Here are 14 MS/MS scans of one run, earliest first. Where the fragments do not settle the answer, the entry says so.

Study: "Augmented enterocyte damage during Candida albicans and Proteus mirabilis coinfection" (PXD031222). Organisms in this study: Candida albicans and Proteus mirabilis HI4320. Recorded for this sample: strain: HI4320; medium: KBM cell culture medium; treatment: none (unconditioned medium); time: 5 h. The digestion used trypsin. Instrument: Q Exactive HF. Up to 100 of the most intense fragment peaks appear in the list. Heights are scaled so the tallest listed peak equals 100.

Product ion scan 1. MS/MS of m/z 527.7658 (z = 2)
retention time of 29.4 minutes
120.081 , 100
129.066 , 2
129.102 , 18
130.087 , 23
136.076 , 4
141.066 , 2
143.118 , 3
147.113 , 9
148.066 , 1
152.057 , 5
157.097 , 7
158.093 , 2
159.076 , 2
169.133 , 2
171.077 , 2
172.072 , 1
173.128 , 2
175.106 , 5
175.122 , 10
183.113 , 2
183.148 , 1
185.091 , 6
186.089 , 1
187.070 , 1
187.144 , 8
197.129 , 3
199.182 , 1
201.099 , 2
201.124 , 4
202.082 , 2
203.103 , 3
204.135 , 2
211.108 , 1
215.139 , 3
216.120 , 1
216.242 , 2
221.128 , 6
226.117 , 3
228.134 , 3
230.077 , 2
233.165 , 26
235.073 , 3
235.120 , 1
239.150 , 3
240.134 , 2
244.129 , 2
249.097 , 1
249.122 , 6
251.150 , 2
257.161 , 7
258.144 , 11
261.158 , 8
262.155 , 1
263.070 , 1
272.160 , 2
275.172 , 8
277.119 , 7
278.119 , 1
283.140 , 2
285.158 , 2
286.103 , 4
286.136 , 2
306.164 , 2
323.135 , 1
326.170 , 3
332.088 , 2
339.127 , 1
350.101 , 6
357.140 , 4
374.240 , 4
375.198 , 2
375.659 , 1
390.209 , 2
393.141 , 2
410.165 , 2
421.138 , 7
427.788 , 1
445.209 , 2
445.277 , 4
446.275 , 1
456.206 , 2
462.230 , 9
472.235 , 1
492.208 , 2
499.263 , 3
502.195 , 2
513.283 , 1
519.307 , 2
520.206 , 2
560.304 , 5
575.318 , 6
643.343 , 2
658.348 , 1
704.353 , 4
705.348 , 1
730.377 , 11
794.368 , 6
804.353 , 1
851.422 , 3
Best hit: FLSM(ox)DAVQK (0.99)
PTMs: oxidation on M4
Source protein: Transketolase (tktA, B4EUH6)
Matched peaks:
- 120.081: imm(F)
- 129.102: y1-H2O
- 130.087: y1-NH3
- 147.113: y1
- 159.076: int(DA-CO)
- 173.128: int(LS-CO)
- 183.113: int(LS-H2O)
- 187.070: int(DA)
- 201.124: int(LS)
- 228.134: int(VQ)
- 233.165: a2
- 235.073: int(SM(ox))
- 257.161: y2-H2O
- 258.144: y2-NH3
- 261.158: b2
- 263.070: int(M(ox)D)
- 275.172: y2
- 350.101: int(SM(ox)D)
- 374.240: y3
- 421.138: int(SM(ox)DA)
- 445.277: y4
- 560.304: y5
- 643.343: y6-CH4SO
- 730.377: y7-CH4SO
- 794.368: y7
Probably mixed in: TTFEISNNK (2+), giving b2 203.103, y3 375.198, y4 462.230, y5 575.318, y6 704.353, y7 851.422

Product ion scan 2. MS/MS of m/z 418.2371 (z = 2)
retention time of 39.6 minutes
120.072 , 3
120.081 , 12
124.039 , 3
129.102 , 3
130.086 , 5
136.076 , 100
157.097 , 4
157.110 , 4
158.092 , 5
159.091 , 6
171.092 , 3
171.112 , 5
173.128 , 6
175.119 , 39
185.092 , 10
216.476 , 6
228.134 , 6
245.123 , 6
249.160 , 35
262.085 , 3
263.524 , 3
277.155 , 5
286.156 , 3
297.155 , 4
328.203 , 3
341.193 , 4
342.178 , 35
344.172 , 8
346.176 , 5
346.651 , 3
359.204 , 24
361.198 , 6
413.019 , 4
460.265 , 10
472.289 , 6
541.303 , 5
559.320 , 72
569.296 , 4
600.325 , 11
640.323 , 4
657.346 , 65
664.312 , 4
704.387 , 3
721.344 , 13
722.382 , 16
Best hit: LYSLPSR (0.99)
PTMs: none
Matched peaks:
- 136.076: imm(Y)
- 157.097: int(PS-CO)
- 157.110: y1-H2O
- 158.092: y1-NH3
- 175.119: y1
- 185.092: int(PS)
- 228.134: y4-NH3^2+
- 245.123: y2-NH3
- 249.160: a2
- 277.155: b2
- 341.193: y3-H2O
- 342.178: y3-NH3
- 346.176: b3-H2O
- 359.204: y3
- 472.289: y4
- 541.303: y5-H2O
- 559.320: y5
- 722.382: y6

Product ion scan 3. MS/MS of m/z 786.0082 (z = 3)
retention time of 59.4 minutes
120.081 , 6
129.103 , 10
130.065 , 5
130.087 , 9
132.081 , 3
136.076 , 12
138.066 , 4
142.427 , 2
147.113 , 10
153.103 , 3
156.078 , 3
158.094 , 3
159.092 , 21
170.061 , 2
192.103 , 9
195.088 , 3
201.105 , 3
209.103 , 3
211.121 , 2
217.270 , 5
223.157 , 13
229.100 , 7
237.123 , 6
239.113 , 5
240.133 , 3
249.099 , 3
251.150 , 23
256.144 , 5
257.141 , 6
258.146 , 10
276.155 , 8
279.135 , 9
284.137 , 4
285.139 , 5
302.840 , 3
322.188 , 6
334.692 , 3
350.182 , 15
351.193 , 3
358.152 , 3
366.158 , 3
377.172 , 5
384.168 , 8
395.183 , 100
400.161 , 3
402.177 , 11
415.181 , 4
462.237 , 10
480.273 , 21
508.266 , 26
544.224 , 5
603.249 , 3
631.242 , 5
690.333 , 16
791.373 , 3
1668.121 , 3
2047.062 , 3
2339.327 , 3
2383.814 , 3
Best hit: YTHFDSGSHGFNSQTPMWEK (0.90)
PTMs: none
Source protein: UPF0304 protein PMI1769 (PMI1769, B4EZD7)
Matched peaks:
- 120.081: imm(F)
- 129.103: y1-H2O
- 130.087: y1-NH3
- 136.076: imm(Y)
- 147.113: y1
- 159.092: imm(W)
- 237.123: a2
- 258.146: y2-H2O
- 276.155: y2
- 384.168: b3-H2O
- 400.161: int(HFD)
- 402.177: b3
- 415.181: int(PMW)
- 462.237: y3
- 544.224: int(PMWE)
- 690.333: y5
- 791.373: y6

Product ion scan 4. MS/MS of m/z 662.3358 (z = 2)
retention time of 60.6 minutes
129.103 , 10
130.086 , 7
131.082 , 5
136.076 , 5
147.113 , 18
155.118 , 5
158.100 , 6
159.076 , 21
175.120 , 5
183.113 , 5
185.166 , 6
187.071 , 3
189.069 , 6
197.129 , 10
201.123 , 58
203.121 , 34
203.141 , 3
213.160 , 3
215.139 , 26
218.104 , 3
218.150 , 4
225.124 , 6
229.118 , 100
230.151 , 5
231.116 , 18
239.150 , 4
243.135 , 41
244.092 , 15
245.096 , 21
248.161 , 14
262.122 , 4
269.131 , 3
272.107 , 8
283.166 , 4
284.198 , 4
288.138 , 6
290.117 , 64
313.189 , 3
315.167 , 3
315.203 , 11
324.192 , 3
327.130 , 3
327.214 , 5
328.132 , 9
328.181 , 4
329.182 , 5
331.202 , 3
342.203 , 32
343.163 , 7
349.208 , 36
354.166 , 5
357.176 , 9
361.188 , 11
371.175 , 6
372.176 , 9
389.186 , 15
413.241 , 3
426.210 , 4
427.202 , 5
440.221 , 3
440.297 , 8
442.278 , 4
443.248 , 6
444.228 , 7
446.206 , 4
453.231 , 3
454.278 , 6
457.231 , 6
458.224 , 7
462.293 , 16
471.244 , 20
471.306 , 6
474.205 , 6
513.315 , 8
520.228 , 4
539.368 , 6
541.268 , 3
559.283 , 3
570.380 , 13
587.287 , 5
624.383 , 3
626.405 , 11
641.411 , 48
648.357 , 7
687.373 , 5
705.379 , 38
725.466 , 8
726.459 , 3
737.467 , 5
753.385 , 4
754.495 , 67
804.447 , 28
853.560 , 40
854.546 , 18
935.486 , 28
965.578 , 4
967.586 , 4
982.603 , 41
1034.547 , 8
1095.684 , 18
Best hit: TGMVMVGGEITTK (0.99)
PTMs: none
Source protein: S-adenosylmethionine synthase (metK, B4F1A5)
Matched peaks:
- 129.103: y1-H2O
- 130.086: y1-NH3
- 131.082: a2
- 147.113: y1
- 159.076: b2
- 230.151: y2-H2O
- 244.092: int(GGE)
- 248.161: y2
- 262.122: a3
- 272.107: b3-H2O
- 288.138: int(GMV)
- 290.117: b3
- 343.163: int(VGGE)
- 349.208: y3
- 357.176: int(GGEI)
- 361.188: a4
- 371.175: b4-H2O
- 389.186: b4
- 462.293: y4
- 520.228: b5
- 648.357: y6
- 687.373: y7-H2O
- 705.379: y7
- 804.447: y8
- 935.486: y9
- 1034.547: y10
Probably mixed in: VEIEVIAVRPAK (2+), giving y2 218.150, b2 229.118, y3 315.203, b3 342.203, b4 471.244, y4 471.306, y6 641.411, y7 754.495, y8 853.560, y9 982.603, y10 1095.684

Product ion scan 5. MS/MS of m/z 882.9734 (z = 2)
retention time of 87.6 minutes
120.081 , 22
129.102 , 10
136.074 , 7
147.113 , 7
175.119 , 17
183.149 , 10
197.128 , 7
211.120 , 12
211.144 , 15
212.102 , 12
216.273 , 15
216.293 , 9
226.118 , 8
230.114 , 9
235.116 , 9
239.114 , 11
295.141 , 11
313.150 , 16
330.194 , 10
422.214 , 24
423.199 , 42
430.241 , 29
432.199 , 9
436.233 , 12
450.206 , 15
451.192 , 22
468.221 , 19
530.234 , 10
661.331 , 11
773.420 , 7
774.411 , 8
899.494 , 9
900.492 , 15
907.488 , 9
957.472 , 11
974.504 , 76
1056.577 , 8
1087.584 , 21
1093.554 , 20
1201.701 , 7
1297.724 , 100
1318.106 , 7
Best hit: QTTHPLLPGAIAEFNR (0.90)
PTMs: none
Source protein: Guanosine-inosine kinase (gsk, B4F1P9)
Matched peaks:
- 120.081: imm(F)
- 175.119: y1
- 183.149: int(PL-CO)
- 211.120: int(TH-CO)
- 211.144: int(PL)
- 212.102: b2-H2O
- 226.118: int(PGA)
- 230.114: b2
- 239.114: int(TH)
- 313.150: b3-H2O
- 436.233: y3
- 450.206: b4-H2O
- 451.192: b4-NH3
- 468.221: b4
- 661.331: b6-NH3
- 774.411: b7-NH3
- 957.472: y9-NH3
- 974.504: y9
- 1087.584: y10
- 1297.724: y12

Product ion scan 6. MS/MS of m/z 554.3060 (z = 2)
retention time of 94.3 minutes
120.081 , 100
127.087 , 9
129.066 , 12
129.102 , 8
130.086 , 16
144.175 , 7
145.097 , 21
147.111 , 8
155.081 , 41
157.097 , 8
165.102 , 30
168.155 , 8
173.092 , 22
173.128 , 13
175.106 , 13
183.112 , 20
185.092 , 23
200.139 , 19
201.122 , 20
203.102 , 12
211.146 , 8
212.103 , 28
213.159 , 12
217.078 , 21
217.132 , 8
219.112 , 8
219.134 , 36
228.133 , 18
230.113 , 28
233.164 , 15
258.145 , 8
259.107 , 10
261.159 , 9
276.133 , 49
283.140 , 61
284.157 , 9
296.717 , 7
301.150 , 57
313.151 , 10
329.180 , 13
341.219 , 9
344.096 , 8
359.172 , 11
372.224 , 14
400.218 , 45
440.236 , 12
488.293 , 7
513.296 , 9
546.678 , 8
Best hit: ATQVIFQTTV (0.98)
PTMs: none
Source protein: Aconitate hydratase B (acnB, B4F0Y3)
Matched peaks:
- 120.081: imm(F)
- 145.097: a2
- 155.081: b2-H2O
- 173.092: b2
- 175.106: int(TT-CO)
- 185.092: int(TT-H2O)
- 200.139: int(QV-CO)
- 201.122: y2-H2O
- 203.102: int(TT)
- 212.103: int(TQ-H2O)
- 213.159: int(VI)
- 219.134: y2
- 228.133: int(QV)
- 230.113: int(TQ)
- 233.164: int(IF-CO)
- 261.159: int(IF)
- 276.133: int(FQ)
- 283.140: b3-H2O
- 301.150: b3
- 329.180: int(TQV)
- 341.219: int(QVI)
- 372.224: a4
- 400.218: b4
- 513.296: b5

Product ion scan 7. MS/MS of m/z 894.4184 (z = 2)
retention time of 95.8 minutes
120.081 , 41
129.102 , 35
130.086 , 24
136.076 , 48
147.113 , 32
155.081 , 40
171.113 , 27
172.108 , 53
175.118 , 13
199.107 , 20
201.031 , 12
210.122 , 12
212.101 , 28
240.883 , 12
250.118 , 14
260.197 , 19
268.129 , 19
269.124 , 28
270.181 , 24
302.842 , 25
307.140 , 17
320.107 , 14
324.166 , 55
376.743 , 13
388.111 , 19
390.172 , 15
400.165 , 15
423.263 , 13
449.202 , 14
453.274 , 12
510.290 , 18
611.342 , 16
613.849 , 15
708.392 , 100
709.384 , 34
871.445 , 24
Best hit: GGPGMQEM(ox)LYPTSYLK (0.95)
PTMs: oxidation on M8
Source protein: Dihydroxy-acid dehydratase (ilvD, B4F1U3)
Matched peaks:
- 129.102: y1-H2O
- 130.086: y1-NH3
- 136.076: imm(Y)
- 147.113: y1
- 212.101: b3
- 260.197: y2
- 269.124: b4
- 390.172: int(EM(ox)L)
- 400.165: b5
- 423.263: y3
- 449.202: int(YPTS)
- 510.290: y4
- 611.342: y5
- 708.392: y6
- 871.445: y7

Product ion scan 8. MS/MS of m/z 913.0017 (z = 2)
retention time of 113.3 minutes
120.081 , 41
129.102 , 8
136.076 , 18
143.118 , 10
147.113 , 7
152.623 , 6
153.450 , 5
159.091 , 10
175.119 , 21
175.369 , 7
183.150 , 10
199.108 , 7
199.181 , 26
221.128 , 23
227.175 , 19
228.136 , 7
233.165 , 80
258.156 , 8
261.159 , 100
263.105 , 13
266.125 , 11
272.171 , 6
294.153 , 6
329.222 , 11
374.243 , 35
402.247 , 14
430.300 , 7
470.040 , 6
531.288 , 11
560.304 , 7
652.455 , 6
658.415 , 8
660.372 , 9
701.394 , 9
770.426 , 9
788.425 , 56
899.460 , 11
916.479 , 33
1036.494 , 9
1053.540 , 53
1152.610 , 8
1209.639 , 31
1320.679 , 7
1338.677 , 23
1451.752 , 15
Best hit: FLLLEGVHQSAVENLR (0.99)
PTMs: none
Source protein: D-3-phosphoglycerate dehydrogenase (serA, B4F0P9)
Matched peaks:
- 120.081: imm(F)
- 175.119: y1
- 199.181: int(LL-CO)
- 227.175: int(LL)
- 228.136: int(NL)
- 233.165: a2
- 261.159: b2
- 266.125: int(HQ)
- 374.243: b3
- 402.247: y3
- 531.288: y4
- 701.394: y6
- 788.425: y7
- 899.460: y8-NH3
- 916.479: y8
- 1053.540: y9
- 1152.610: y10
- 1209.639: y11
- 1320.679: y12-H2O
- 1338.677: y12
- 1451.752: y13

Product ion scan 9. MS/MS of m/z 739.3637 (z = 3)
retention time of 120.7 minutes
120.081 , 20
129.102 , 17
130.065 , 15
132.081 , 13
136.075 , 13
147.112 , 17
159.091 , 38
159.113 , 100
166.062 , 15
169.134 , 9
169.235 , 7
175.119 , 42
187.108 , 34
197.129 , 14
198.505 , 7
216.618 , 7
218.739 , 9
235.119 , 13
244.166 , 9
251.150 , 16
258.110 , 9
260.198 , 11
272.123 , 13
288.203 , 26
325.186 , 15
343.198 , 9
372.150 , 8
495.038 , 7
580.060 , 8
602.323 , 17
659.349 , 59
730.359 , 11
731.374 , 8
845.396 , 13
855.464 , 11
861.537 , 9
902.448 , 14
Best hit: SVLSILHTESSC(cam)GWGGQEIR (0.90)
PTMs: carbamidomethylation on C12
Source protein: Glycosyl transferase (PMI3159, B4F0X1)
Matched peaks:
- 159.091: imm(W)
- 159.113: a2
- 175.119: y1
- 187.108: b2
- 251.150: int(LH)
- 258.110: int(QE)
- 288.203: y2
- 372.150: int(GGQE)
- 602.323: y5
- 659.349: y6
- 902.448: y8

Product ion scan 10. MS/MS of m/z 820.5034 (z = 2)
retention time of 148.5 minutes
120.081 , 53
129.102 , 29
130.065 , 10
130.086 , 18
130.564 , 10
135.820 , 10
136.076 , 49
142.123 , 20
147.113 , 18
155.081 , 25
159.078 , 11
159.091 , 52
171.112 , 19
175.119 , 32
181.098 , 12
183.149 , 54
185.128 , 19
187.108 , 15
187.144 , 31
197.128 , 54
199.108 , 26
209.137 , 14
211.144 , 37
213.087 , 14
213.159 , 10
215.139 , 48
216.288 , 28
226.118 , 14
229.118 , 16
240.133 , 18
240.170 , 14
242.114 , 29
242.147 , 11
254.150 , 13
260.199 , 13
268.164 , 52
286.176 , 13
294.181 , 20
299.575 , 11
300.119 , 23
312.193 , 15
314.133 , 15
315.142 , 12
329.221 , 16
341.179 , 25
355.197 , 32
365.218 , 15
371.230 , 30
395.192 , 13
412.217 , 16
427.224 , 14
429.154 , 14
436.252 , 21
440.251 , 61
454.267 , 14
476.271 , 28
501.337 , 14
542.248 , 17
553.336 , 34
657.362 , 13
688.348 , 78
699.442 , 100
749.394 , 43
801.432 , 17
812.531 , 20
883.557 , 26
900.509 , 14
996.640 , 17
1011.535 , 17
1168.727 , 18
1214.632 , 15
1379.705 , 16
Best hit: LTASVATIALPTIQIK (0.99)
PTMs: none
Source protein: DNA binding HTH domain-containing protein (PMI0739, B4ET51)
Matched peaks:
- 129.102: y1-H2O
- 130.086: y1-NH3
- 147.113: y1
- 187.144: a2
- 197.128: b2-H2O
- 215.139: b2
- 260.199: y2
- 268.164: b3-H2O
- 286.176: b3
- 294.181: int(LPT-H2O)
- 312.193: int(LPT)
- 355.197: b4-H2O
- 371.230: y3-NH3
- 440.251: int(PTIQ)
- 454.267: b5-H2O
- 501.337: y4
- 553.336: int(PTIQI)
- 699.442: y6
- 812.531: y7
- 883.557: y8
- 996.640: y9
- 1168.727: y11

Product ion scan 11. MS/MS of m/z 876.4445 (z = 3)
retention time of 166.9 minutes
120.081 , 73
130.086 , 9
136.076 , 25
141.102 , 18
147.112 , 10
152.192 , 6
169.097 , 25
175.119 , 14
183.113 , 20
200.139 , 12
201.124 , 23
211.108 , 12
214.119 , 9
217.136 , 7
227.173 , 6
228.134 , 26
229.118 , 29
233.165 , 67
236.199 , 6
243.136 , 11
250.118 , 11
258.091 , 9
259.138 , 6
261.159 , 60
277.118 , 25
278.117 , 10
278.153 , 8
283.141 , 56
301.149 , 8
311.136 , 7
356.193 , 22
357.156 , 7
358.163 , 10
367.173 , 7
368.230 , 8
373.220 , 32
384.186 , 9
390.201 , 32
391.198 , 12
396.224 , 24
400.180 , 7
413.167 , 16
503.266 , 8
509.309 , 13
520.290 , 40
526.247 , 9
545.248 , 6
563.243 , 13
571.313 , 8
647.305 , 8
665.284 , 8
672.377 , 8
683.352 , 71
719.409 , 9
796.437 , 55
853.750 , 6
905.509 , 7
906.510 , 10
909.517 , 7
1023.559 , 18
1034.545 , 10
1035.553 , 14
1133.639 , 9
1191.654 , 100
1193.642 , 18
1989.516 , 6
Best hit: GDLNYFAQSNVNIPANLLYFPTR (0.90)
PTMs: none
Source protein: TDP-N-acetylfucosamine:lipid II N-acetylfucosaminyltransferase (wecF, B4F1W6)
Matched peaks:
- 120.081: imm(F)
- 136.076: imm(Y)
- 141.102: int(PA-CO)
- 169.097: int(PA)
- 175.119: y1
- 200.139: int(LN-CO)
- 201.124: int(DL-CO)
- 214.119: int(NV)
- 228.134: int(LN)
- 229.118: int(DL)
- 259.138: y2-NH3
- 283.141: int(PAN)
- 301.149: int(SNV)
- 356.193: y3-NH3
- 373.220: y3
- 391.198: int(LNY)
- 396.224: int(NIPA)
- 400.180: b4
- 503.266: y4-NH3
- 509.309: int(PANLL)
- 520.290: y4
- 563.243: b5
- 683.352: y5
- 796.437: y6
- 909.517: y7
- 1023.559: y8
- 1191.654: y10

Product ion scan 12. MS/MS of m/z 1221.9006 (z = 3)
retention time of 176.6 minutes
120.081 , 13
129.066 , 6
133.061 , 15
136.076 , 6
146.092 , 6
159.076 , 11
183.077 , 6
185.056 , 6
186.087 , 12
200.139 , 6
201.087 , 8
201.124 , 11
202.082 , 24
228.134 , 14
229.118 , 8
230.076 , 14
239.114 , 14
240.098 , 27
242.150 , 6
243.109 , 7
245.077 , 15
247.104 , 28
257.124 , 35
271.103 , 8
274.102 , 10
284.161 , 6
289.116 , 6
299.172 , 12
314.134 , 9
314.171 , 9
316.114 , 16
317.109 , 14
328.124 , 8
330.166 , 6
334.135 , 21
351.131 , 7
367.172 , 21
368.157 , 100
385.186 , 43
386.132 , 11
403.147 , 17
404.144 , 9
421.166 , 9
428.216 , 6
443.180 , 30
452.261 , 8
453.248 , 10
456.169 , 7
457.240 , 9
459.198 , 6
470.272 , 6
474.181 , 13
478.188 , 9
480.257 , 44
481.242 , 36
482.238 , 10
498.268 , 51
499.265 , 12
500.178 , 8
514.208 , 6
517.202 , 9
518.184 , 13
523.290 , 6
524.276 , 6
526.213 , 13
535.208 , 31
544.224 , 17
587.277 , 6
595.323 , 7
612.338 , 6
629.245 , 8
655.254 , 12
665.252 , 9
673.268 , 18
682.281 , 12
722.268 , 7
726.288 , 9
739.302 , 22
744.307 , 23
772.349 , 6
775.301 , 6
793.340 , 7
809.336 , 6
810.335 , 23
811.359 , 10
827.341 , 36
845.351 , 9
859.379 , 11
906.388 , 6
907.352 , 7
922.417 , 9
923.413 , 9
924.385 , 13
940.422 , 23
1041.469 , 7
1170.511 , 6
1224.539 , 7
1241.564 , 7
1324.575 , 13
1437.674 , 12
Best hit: QQQLPTDETEATISADEASANLAELLNAGFGGSSNN (0.99)
PTMs: none
Source protein: DNA-directed RNA polymerase subunit beta' (rpoC, B4EYU8)
Matched peaks:
- 120.081: imm(F)
- 129.066: int(AG)
- 133.061: y1
- 159.076: int(SA)
- 183.077: int(EA-H2O)
- 186.087: int(AN)
- 200.139: int(NL-CO)
- 201.087: int(EA)
- 201.124: int(IS)
- 202.082: int(SN)
- 228.134: int(NL)
- 230.076: y2-NH3
- 239.114: b2-H2O
- 240.098: b2-NH3
- 242.150: int(QL)
- 243.109: int(NAG)
- 245.077: int(DE)
- 247.104: y2
- 257.124: b2
- 271.103: int(SSN-H2O)
- 274.102: int(SAD)
- 289.116: int(SSN)
- 299.172: int(ANL)
- 314.134: int(PTD)
- 314.171: int(LAE)
- 316.114: int(ADE)
- 317.109: y3-NH3
- 334.135: y3
- 367.172: b3-H2O
- 368.157: b3-NH3
- 385.186: b3
- 403.147: int(SADE)
- 404.144: y4-NH3
- 421.166: y4
- 428.216: int(NLAE)
- 443.180: int(PTDE)
- 470.272: a4
- 478.188: y5
- 480.257: b4-H2O
- 481.242: b4-NH3
- 498.268: b4
- 517.202: y6-H2O
- 518.184: y6-NH3
- 535.208: y6
- 544.224: int(PTDET)
- 595.323: b5
- 665.252: y7-NH3
- 673.268: int(PTDETE)
- 682.281: y7
- 722.268: y8-NH3
- 739.302: y8
- 810.335: y9
- 907.352: y10-NH3
- 922.417: b8-H2O
- 923.413: b8-NH3
- 924.385: y10
- 940.422: b8
- 1041.469: b9
- 1170.511: b10
- 1224.539: b11-NH3
- 1241.564: b11
- 1437.674: b13-H2O

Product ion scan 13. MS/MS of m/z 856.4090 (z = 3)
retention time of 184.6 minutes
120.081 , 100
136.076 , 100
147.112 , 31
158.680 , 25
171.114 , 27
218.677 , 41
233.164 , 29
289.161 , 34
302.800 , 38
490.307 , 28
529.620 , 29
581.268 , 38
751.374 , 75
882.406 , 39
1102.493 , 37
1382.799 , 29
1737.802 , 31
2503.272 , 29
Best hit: AALSEGLEVYGIFDGYMGLYENR (0.60)
Matched peaks:
- 120.081: imm(F)
- 136.076: imm(Y)
- 171.114: int(GL)
- 289.161: y2
- 581.268: y4
- 751.374: y6
- 882.406: y7
- 1102.493: y9

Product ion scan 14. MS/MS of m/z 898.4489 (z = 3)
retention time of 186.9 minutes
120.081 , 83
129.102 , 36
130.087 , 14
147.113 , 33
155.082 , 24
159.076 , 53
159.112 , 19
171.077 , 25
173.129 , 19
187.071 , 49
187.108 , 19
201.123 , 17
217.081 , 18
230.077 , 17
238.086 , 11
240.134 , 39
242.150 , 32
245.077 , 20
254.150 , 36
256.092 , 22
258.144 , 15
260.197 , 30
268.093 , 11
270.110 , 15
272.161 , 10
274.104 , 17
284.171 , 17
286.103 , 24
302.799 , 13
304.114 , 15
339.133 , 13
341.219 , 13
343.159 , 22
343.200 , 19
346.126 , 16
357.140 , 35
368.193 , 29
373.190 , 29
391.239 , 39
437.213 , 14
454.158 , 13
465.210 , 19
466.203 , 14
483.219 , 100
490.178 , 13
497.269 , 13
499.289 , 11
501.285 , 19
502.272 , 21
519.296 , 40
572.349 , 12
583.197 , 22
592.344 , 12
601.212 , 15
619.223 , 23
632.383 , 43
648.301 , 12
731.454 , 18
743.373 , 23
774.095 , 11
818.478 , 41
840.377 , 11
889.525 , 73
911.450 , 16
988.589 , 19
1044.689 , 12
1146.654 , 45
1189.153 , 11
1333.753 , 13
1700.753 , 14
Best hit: DASTDEPGVNDLFSVGTVASVLQMLK (0.99)
PTMs: none
Source protein: Lon protease (lon, B4EU55)
Matched peaks:
- 120.081: imm(F)
- 129.102: y1-H2O
- 130.087: y1-NH3
- 147.113: y1
- 155.082: int(PG)
- 159.076: a2
- 159.112: int(SV-CO)
- 173.129: int(TV-CO)
- 187.071: b2
- 187.108: int(SV)
- 201.123: int(TV)
- 217.081: int(TD)
- 230.077: int(ND)
- 240.134: int(VGT-H2O)
- 242.150: int(LQ)
- 245.077: int(DE)
- 254.150: int(PGV)
- 256.092: b3-H2O
- 258.144: int(VGT)
- 260.197: y2
- 272.161: int(TVA)
- 274.104: b3
- 286.103: int(STD-H2O)
- 304.114: int(STD)
- 341.219: int(VLQ)
- 343.159: int(NDL)
- 346.126: int(TDE)
- 357.140: b4-H2O
- 368.193: int(PGVN)
- 373.190: int(LQM)
- 391.239: y3
- 483.219: int(PGVND)
- 490.178: b5
- 501.285: y4-H2O
- 502.272: y4-NH3
- 519.296: y4
- 601.212: b6-H2O
- 619.223: b6
- 632.383: y5
- 731.454: y6
- 818.478: y7
- 889.525: y8
- 988.589: y9
- 1146.654: y11